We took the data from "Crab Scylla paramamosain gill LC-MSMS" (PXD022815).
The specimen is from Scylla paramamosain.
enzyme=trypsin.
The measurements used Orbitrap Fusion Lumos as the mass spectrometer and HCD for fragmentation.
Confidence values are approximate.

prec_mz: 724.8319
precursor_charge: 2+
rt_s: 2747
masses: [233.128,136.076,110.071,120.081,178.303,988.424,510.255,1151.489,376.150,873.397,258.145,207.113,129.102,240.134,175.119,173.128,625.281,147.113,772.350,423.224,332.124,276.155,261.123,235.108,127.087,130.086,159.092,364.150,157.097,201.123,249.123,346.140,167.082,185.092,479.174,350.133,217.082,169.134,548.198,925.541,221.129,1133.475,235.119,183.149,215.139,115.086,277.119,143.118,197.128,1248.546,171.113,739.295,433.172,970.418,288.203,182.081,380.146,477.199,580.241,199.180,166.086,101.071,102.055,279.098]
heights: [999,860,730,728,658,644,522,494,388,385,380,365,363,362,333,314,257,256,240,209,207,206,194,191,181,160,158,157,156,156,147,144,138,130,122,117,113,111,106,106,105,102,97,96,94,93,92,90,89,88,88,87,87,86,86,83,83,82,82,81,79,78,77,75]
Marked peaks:
| m/z | ion |
|---|---|
| 147.11 | y1 +K |
| 276.16 | y2 +E |
| 423.22 | y3 +F |
| 510.26 | y4 +S |
| 625.28 | y5 +D |
| 772.35 | y6 +F |
| 873.40 | y7 +T |
| 988.42 | y8 +D |
| 1151.49 | y9 +Y |
| 1248.55 | y10 +P |
| 201.12 | b2 +LS |
| 129.10 | y1-H2O |
| 130.09 | y1-NH3 |
| 258.15 | y2-H2O |
| 970.42 | y8-H2O |
| 1133.48 | y9-H2O |
| 173.13 | a2 |
| 157.10 | int. SP-CO |
| 167.08 | int. SP-H2O |
| 185.09 | int. SP |
| 207.11 | int. SF-CO |
| 217.08 | int. DT |
| 221.13 | int. TF-CO |
| 233.13 | int. PY-CO |
| 235.11 | int. SF |
| 249.12 | int. TF |
| 261.12 | int. PY |
| 277.12 | int. FE |
| 279.10 | int. YD |
| 332.12 | int. FDS-H2O |
| 346.14 | int. DTF-H2O |
| 350.13 | int. FDS |
| 364.15 | int. DTF |
| 376.15 | int. PYD |
| 380.15 | int. YDT |
| 477.20 | int. PYDT |
| 479.17 | int. DTFD |
| 739.30 | int. PYDTFD |
| 102.06 | imm(E) |
| 120.08 | imm(F) |
| 136.08 | imm(Y) |
Candidates:
1. LSPYDTFDSFEK, probability 99%
PTMs: none
Molecular formula: C67H93N13O23
Precursor mass error: -1.0 ppm
Matched intensity: 73%
Bonds covered: 10 of 11
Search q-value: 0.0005
Peptide ends: one end was not made by the enzyme
Residues whose order the peaks leave open: L1-S2